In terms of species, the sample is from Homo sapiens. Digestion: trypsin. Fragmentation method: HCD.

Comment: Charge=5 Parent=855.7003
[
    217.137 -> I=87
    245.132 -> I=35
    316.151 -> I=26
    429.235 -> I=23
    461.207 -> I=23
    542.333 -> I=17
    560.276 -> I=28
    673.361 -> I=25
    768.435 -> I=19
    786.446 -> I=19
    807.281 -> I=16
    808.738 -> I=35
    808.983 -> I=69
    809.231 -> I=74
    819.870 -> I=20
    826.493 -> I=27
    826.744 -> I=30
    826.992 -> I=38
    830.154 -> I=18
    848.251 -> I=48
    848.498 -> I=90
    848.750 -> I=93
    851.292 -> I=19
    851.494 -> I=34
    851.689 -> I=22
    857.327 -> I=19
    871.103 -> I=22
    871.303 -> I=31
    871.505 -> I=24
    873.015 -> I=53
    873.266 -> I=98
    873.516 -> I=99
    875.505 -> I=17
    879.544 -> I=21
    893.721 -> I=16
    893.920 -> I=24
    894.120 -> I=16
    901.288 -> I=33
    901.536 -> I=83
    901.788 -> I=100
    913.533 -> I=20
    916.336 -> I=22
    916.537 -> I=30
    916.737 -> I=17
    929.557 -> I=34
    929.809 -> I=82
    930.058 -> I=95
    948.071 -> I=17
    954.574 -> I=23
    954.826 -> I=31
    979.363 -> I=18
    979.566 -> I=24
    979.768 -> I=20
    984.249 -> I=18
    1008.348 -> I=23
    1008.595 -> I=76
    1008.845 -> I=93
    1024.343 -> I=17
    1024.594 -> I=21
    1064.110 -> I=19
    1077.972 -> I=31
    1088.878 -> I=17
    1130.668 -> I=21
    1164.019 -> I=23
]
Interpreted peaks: a2 = 217.14, b2 = 245.13, b4 = 461.21, b5 = 560.28, b6 = 673.36, b7-H2O = 768.44, b7 = 786.45, y24^3 = 875.51, y16^2 = 879.54, y7-H2O = 901.54, y17^2 = 948.07, y30^3 = 1077.97, y32^3 = 1130.67
Call: MLSEVLLVSAPGKVILHGEHAVVHGKVALAVSLNLRTFLR
Conf.: highly likely, 90%
Formula: C195H329N55O50S | Calculated monoisotopic mass: 4273.4613 Da | Backbone bonds with an ion: 10 of 39 | Protein: Mevalonate kinase (MVK, Q03426) | Residues: 1-40 | Species: Homo sapiens